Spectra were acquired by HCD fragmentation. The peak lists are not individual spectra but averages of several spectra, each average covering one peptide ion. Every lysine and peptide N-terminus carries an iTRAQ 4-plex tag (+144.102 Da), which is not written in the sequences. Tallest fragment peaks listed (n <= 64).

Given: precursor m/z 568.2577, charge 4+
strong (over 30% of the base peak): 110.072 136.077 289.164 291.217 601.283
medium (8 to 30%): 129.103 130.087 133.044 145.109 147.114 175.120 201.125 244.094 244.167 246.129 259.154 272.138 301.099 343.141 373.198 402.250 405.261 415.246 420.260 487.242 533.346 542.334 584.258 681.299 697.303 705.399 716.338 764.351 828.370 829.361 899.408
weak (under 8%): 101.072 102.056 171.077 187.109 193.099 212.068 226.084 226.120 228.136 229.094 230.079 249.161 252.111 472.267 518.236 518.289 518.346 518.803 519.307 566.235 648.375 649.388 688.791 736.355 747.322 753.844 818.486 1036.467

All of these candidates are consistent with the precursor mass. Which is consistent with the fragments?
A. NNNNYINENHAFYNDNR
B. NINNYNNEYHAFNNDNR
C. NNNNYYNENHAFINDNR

Answer: A
Matched b and y ions per candidate: 14 for A, 5 for B and 9 for C.

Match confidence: 0.99
Labelled peaks:
175.120	y1+
289.164	y2+
518.236	y4+
681.299	y5+
828.370	y6+
899.408	y7+
1036.467	y8+
697.303	y11++
753.844	y12++
259.154	b1+
373.198	b2+
487.242	b3+
601.283	b4+
764.351	b5+
272.138	y2-NH3+
688.791	y11-NH3++
584.258	b4-NH3+
747.322	b5-NH3+
736.355	a5+
226.084	internal NE-H2O
228.136	internal IN
229.094	internal NN
230.079	internal ND
244.094	internal NE
252.111	internal NH
343.141	internal NNN
102.056	imm(E)
110.072	imm(H)
136.077	imm(Y)
145.109	tag ion
829.361	y6+ isotope